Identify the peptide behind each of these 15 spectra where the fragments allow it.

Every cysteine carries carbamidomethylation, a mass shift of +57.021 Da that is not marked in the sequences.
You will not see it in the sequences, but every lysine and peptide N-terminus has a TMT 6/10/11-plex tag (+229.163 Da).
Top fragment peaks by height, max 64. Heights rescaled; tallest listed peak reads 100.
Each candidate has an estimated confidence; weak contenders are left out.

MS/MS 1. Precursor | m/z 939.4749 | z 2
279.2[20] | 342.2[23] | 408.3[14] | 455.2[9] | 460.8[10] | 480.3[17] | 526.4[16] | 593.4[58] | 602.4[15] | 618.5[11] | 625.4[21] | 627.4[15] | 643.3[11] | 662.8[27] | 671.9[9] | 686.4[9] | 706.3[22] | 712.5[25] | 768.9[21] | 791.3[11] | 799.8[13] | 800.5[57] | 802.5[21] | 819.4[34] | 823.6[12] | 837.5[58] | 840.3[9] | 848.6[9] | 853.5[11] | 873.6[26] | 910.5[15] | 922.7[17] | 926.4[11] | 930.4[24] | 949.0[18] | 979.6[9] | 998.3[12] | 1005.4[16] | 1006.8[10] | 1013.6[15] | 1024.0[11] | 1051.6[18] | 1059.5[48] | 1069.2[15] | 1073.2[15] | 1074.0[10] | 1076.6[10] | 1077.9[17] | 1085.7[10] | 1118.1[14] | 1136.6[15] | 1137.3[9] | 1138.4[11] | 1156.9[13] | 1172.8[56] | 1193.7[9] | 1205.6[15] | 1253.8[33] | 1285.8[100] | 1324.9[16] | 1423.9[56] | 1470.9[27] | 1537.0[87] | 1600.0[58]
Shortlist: {"DASVAEAWLLGQEPY": 0.99}
Elemental formula: C83[13C]4H129N18[15N]O27 | Calculated monoisotopic mass: 1876.9410 Da | Matched intensity: 39%
Ion assignments:
279.2 y2
408.3 y3
593.4 y5
602.4 b4
706.3 y6
802.5 b6
819.4 y7
873.6 b7
930.4 parent-18^2
1005.4 y8
1059.5 b8
1076.6 y9
1172.8 b9
1205.6 y10
1285.8 b10
1470.9 b12
1600.0 b13

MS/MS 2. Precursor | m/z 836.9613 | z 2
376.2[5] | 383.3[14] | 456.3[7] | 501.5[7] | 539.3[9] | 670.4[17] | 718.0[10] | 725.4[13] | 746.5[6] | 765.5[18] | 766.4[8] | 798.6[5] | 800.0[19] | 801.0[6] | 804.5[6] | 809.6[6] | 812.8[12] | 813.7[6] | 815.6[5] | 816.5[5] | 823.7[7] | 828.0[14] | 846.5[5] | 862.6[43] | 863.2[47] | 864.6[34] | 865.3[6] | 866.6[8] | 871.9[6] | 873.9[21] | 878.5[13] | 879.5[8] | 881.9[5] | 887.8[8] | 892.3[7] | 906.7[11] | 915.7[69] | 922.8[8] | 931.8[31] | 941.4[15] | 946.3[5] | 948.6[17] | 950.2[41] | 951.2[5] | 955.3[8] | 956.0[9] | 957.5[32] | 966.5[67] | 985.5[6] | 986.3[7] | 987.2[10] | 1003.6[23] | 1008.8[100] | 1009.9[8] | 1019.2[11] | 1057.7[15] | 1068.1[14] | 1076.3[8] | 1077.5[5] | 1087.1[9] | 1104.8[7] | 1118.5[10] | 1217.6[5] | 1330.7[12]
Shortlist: {"ILVDYDEKGY": 0.90}
Elemental formula: C72[13C]8H123N13[15N]2O23 | Calculated monoisotopic mass: 1671.9125 Da | Matched intensity: 15%
Ion assignments:
456.3 b2
670.4 b4
718.0 b8^2
725.4 y4
746.5 b9^2
815.6 b5-18
828.0 parent-18^2
948.6 b6
985.5 y6-18
1003.6 y6
1118.5 y7
1217.6 y8
1330.7 y9

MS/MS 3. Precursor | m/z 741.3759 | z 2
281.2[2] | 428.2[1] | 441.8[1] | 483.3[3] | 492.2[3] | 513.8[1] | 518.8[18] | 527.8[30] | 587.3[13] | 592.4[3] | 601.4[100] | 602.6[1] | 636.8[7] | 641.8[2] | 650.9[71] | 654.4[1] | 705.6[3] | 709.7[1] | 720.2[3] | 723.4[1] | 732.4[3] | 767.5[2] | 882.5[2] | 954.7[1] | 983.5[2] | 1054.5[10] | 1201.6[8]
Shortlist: {"GHTEIDTAFVY": 0.99}
Elemental formula: C65[13C]4H101N14[15N]O21 | Calculated monoisotopic mass: 1480.7401 Da | Matched intensity: 88%
Ion assignments:
281.2 y2
428.2 y3
483.3 b7-18^2
492.2 b7^2
518.8 b8-18^2
527.8 b8^2
592.4 b9-18^2
601.4 b9^2
650.9 b10^2
654.4 b4
732.4 parent-18^2
767.5 b5
882.5 b6
983.5 b7
1054.5 b8
1201.6 b9

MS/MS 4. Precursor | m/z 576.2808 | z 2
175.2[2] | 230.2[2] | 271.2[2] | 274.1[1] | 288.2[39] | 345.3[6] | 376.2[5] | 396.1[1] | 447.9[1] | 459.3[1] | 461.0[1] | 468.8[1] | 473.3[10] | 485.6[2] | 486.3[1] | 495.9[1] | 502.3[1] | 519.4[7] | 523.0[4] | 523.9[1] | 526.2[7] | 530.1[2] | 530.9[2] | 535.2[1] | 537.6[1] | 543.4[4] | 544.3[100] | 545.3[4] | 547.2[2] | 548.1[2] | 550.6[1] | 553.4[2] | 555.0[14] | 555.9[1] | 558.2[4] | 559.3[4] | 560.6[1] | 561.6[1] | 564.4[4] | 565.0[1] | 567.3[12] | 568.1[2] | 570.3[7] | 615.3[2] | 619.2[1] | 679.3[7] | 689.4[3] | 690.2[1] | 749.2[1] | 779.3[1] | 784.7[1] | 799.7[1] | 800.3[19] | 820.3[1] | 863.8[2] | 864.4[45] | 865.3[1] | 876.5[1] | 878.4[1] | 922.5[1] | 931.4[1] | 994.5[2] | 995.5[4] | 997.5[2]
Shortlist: {"GADM[Oxidation]EDLR": 0.98}
Elemental formula: C43[13C]4H79N12[15N]O18S | Calculated monoisotopic mass: 1150.5491 Da | Matched intensity: 31%
Ion assignments:
288.2 y2
473.3 b3
567.3 parent-18^2
679.3 y5
864.4 b6
865.3 b6 isotope

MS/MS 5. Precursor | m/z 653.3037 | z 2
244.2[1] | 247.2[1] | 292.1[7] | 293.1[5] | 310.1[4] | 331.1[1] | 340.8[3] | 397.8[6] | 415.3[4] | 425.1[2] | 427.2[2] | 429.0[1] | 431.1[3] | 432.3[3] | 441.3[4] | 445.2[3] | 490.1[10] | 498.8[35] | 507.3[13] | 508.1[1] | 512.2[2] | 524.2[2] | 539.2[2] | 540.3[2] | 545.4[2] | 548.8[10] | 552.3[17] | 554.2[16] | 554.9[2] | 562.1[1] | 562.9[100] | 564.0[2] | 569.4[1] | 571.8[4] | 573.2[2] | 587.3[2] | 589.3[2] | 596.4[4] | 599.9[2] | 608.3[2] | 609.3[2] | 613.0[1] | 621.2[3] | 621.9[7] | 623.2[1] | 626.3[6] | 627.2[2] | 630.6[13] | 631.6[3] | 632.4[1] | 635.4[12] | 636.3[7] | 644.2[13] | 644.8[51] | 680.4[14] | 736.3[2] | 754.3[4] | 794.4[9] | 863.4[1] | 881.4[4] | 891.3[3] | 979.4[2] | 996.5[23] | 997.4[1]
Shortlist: {"ANHQNSDQY": 0.99}
Elemental formula: C51[13C]4H81N16[15N]O20 | Calculated monoisotopic mass: 1304.5948 Da | Matched intensity: 53%
Ion assignments:
292.1 y2-18
310.1 y2
415.3 b2
498.8 b7^2
524.2 a3
552.3 b3
562.9 b8^2
626.3 y5
627.2 y5 isotope
644.2 parent-18^2
680.4 b4
736.3 y6-18
754.3 y6
794.4 b5
881.4 b6
891.3 y7
996.5 b7
997.4 b7 isotope

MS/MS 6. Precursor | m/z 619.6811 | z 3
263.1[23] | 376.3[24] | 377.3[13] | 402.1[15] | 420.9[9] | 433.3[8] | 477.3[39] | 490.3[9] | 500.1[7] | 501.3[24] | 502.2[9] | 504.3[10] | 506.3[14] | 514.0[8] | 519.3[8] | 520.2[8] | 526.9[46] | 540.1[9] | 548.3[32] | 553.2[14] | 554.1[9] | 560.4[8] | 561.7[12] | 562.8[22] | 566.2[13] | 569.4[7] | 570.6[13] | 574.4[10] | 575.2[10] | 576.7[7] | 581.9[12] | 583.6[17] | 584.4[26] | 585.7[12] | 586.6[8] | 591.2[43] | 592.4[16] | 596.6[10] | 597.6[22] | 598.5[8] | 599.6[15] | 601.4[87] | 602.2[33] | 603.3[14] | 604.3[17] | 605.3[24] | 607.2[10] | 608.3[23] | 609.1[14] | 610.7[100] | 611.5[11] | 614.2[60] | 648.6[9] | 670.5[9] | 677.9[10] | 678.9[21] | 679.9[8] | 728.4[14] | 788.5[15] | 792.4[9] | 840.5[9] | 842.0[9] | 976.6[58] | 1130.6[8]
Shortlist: {"N[Deamidated]LNSEIDNILVNLR": 0.60, "NLN[Deamidated]SEIDNILVNLR": 0.25, "NLNSEIDN[Deamidated]ILVNLR": 0.05}
Ion assignments under the best match:
402.1 y3
501.3 y4
502.2 y4 isotope
566.2 b8^2
678.9 b10^2
728.4 b11^2
788.5 b5
842.0 b13^2
1130.6 b8

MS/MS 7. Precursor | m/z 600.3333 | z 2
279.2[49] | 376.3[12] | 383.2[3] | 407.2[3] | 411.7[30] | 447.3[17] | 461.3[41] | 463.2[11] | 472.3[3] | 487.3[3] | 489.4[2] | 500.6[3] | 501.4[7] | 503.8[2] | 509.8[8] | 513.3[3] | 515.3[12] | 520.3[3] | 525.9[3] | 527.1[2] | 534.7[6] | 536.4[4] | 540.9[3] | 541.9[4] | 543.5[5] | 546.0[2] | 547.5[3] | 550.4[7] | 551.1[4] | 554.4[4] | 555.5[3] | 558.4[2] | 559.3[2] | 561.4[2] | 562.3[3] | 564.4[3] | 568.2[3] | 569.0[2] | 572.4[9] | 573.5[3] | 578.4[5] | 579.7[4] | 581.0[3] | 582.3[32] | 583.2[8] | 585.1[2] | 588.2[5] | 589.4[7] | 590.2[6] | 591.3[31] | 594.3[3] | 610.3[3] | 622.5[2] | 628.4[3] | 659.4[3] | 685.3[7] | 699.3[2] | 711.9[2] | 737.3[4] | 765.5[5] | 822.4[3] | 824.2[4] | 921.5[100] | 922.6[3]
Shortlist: {"GIDIHGVPY": 0.99}
Elemental formula: C53[13C]4H87N12[15N]O15 | Calculated monoisotopic mass: 1198.6549 Da | Matched intensity: 57%
Ion assignments:
279.2 y2
411.7 b6^2
461.3 b7^2
487.3 a3
509.8 b8^2
515.3 b3
572.4 y5
573.5 y5 isotope
591.3 parent-18^2
628.4 b4
685.3 y6
765.5 b5
822.4 b6
921.5 b7
922.6 b7 isotope

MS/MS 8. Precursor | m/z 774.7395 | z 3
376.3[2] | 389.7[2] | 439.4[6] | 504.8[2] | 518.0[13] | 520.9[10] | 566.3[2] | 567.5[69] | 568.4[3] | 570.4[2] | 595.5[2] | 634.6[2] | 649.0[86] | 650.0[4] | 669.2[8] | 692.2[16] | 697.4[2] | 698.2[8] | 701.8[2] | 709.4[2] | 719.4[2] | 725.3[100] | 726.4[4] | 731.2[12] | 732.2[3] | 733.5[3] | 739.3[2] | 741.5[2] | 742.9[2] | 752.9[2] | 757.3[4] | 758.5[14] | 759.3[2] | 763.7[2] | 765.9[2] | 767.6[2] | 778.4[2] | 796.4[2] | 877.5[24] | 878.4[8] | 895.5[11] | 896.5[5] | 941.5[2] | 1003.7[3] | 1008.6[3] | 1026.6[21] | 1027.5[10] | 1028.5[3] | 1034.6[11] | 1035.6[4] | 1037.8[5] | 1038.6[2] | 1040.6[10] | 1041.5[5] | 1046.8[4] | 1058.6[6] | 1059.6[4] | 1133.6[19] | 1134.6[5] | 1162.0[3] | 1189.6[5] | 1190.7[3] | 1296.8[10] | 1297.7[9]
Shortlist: {"YQVLDGEVYPPSVEQASVL": 0.90}
Elemental formula: C103[13C]4H165N22[15N]O34 | Calculated monoisotopic mass: 2321.1994 Da | Matched intensity: 50%
Ion assignments:
518.0 b7^2
567.5 b8^2
649.0 b9^2
733.5 b4
877.5 a6
1008.6 y10-18
1026.6 y10
1027.5 y10 isotope
1034.6 b7
1035.6 b7 isotope
1046.8 b17^2
1133.6 b8
1134.6 b8 isotope
1189.6 y11
1190.7 y11 isotope
1296.8 b9
1297.7 b9 isotope

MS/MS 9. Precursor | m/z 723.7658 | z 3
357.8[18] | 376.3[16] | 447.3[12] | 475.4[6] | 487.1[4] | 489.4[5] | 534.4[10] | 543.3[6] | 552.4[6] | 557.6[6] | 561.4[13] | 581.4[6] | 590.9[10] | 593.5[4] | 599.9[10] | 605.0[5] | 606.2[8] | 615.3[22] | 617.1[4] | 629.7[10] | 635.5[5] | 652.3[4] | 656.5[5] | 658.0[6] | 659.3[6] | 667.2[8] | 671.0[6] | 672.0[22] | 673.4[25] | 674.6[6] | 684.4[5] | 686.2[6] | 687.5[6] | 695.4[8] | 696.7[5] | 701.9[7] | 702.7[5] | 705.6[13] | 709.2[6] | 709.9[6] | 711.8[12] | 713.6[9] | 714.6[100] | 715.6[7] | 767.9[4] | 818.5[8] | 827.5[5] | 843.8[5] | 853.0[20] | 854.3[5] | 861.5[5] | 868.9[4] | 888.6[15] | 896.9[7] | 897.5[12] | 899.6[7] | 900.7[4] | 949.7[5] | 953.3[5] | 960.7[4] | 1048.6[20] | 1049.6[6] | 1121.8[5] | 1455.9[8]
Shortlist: {"VTILN[Deamidated]GASQDLIPQLK": 0.95}
Elemental formula: C92[13C]8H171N21[15N]2O29 | Calculated monoisotopic mass: 2168.2822 Da | Matched intensity: 37%
Ion assignments:
357.8 y4^2
376.3 y1
489.4 y2
543.3 b3
615.3 b10^2
656.5 b4
714.6 y4
715.6 y4 isotope
827.5 y5
888.6 b15-18^2
897.5 b15^2
899.6 b7
900.7 b7 isotope
1455.9 b12

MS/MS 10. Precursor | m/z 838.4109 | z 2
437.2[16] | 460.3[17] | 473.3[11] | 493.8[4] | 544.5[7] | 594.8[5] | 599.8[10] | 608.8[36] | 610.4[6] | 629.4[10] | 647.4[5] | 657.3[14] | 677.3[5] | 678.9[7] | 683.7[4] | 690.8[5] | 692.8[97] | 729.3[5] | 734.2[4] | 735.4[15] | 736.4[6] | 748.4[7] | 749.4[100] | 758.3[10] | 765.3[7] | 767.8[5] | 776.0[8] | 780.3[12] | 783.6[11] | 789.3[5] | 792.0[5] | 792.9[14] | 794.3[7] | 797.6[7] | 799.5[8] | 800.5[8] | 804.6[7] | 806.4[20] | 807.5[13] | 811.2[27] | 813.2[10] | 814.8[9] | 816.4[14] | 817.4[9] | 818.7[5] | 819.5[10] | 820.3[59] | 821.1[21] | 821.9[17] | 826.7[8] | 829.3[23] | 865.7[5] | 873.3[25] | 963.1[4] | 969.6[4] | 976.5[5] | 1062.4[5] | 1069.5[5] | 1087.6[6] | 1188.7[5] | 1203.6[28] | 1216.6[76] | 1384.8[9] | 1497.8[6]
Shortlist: {"AGDREDITEPAIC": 0.99}
Elemental formula: C66[13C]4H115N18[15N]O26S | Calculated monoisotopic mass: 1674.8086 Da | Matched intensity: 52%
Ion assignments:
437.2 b6^2
460.3 y4
473.3 b3
493.8 b7^2
608.8 b9^2
629.4 b4
657.3 b10^2
692.8 b11^2
749.4 b12^2
829.3 parent-18^2
873.3 b6
969.6 b7-17
1069.5 b8-18
1087.6 b8
1188.7 a9
1203.6 y10
1216.6 b9
1384.8 b11
1497.8 b12

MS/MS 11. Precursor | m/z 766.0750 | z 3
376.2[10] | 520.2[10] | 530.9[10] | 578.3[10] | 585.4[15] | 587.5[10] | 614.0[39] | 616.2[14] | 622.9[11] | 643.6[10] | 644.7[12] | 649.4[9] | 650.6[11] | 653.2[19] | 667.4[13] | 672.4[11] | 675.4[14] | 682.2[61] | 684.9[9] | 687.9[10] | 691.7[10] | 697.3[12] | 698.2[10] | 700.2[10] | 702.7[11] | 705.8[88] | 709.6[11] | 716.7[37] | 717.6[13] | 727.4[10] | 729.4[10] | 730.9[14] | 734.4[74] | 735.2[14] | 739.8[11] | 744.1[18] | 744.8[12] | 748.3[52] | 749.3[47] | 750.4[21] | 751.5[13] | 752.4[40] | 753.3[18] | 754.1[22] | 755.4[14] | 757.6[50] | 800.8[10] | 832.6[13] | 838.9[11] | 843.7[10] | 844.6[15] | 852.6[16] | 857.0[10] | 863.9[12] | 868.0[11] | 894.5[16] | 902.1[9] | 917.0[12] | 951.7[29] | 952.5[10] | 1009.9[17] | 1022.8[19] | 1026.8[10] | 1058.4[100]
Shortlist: {"EVEGVLSILDFLEEVNVY": 0.65, "something unlisted": 0.35}
Ion assignments:
585.4 b9^2
587.5 b3
716.7 b11^2
752.4 y6
753.3 y6 isotope
902.1 b14^2
951.7 b15^2
1058.4 b17^2

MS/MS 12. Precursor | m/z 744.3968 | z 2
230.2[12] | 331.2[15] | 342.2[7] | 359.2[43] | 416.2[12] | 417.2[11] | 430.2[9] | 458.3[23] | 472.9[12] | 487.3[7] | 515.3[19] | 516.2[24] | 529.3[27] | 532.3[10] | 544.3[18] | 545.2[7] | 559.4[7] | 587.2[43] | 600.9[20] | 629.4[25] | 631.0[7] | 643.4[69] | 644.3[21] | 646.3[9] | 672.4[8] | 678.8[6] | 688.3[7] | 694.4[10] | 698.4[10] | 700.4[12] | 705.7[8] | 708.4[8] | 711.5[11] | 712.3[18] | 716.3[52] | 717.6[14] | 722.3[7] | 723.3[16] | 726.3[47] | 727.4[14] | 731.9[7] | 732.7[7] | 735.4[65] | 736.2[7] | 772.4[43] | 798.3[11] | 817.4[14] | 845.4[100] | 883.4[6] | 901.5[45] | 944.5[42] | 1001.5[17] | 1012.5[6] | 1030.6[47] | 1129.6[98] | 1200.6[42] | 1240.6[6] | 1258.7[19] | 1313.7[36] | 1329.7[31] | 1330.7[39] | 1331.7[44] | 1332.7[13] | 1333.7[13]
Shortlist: {"EVEEEVGQAIR": 0.99}
Elemental formula: C60[13C]4H107N16[15N]O23 | Calculated monoisotopic mass: 1486.7830 Da | Matched intensity: 63%
Ion assignments:
331.2 a1
342.2 y3-17
359.2 y3 or b1
430.2 a2
458.3 b2
487.3 y4
516.2 y9^2
544.3 y5
545.2 y5 isotope
559.4 a3
587.2 b3
643.4 y6
644.3 y6 isotope
688.3 a4
698.4 b4-18
716.3 b4
735.4 parent-18^2
772.4 y7
817.4 a5
845.4 b5
883.4 y8-18
901.5 y8
944.5 b6
1001.5 b7
1012.5 y9-18
1030.6 y9
1129.6 y10
1200.6 b9
1313.7 b10

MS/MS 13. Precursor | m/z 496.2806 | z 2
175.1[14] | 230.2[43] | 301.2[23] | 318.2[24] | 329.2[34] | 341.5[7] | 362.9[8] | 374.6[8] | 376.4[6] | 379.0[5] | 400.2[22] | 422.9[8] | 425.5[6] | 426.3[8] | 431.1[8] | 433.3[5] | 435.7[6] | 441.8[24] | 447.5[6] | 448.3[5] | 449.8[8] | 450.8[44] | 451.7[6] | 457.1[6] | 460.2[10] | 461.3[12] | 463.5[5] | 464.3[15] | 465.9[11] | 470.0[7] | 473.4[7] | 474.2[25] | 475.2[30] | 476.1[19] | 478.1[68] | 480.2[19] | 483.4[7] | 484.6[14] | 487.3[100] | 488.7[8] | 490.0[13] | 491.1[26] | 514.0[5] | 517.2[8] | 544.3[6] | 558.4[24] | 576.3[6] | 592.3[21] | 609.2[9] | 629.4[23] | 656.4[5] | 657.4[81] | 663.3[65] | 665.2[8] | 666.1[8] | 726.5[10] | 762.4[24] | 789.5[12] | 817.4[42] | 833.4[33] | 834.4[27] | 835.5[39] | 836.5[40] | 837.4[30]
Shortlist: {"VATGVCR": 0.98}
Elemental formula: C38[13C]4H75N12[15N]O12S | Calculated monoisotopic mass: 990.5483 Da | Matched intensity: 40%
Ion assignments:
175.1 y1
301.2 a1
329.2 b1
400.2 b2
473.4 a3
483.4 b3-18
487.3 parent-18^2
491.1 y4
558.4 b4
592.3 y5
629.4 a5
657.4 b5
663.3 y6
789.5 a6
817.4 b6

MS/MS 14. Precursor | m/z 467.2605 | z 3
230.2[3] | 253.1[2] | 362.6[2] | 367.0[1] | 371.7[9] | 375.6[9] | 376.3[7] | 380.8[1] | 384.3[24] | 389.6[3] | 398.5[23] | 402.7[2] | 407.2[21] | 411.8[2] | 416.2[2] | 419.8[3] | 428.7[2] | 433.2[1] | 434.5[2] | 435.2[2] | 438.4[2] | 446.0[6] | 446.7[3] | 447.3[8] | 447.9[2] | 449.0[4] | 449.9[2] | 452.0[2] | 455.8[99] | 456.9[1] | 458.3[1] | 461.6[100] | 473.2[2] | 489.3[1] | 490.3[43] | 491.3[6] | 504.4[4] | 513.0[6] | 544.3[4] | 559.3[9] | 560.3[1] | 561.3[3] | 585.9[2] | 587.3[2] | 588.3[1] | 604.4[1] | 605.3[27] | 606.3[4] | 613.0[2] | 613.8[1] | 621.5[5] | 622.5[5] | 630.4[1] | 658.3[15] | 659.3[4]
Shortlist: {"SVQNHN[Deamidated]NK": 0.95}
Elemental formula: C53[13C]8H100N16[15N]2O19 | Calculated monoisotopic mass: 1398.7621 Da | Matched intensity: 69%
Ion assignments:
371.7 y4^2
376.3 y1
398.5 b5^2
428.7 y5^2
455.8 b6^2
461.6 parent-18^3
473.2 y2-17
490.3 y2
491.3 y2 isotope
544.3 b3
605.3 y3
606.3 y3 isotope
658.3 b4
659.3 b4 isotope

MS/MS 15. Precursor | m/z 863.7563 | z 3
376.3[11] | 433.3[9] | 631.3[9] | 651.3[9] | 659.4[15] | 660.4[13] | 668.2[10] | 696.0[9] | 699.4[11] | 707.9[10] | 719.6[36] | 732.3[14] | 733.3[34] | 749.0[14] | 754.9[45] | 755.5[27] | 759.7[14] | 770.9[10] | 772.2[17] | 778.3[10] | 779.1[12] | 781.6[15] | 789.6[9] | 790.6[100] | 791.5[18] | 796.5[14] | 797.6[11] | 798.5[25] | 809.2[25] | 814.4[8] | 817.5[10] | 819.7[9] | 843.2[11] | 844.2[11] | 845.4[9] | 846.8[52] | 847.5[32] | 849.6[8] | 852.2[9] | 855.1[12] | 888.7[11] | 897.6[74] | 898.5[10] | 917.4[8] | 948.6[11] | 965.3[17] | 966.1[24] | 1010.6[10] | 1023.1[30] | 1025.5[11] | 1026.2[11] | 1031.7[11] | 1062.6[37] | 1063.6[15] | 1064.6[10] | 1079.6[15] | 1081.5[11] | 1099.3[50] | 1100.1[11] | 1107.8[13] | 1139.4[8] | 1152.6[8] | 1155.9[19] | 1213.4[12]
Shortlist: {"LLTMEMNPDYAAITQQM[Oxidation]LNF": 0.90}
Elemental formula: C111[13C]4H182N25[15N]O35S3 | Calculated monoisotopic mass: 2588.2528 Da | Matched intensity: 45%
Ion assignments:
651.3 y5-17
668.2 y5
719.6 b10^2
754.9 b11^2
790.6 b12^2
796.5 y6
817.5 b5
846.8 b13^2
888.7 b14-18^2
897.6 y7 or b14^2
948.6 b6
1010.6 y8
1062.6 b7
1063.6 b7 isotope
1081.5 y9
1099.3 b17^2
1152.6 y10
1155.9 b18^2

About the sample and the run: The sample derives from Rattus norvegicus. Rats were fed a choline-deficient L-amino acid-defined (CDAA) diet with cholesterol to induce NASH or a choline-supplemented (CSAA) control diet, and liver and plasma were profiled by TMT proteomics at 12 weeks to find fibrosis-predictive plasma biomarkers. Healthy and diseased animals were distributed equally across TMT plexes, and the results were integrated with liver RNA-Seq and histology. Recorded for this sample: strain: Han Wistar (RjHan:WI); time: 12 weeks on diet; diet: CDAA and CSAA animals mixed in one TMT plex. Digestion enzyme: trypsin. Measured on Orbitrap Fusion Lumos (CID). Fragments were measured at unit resolution, so match them within 0.5 m/z.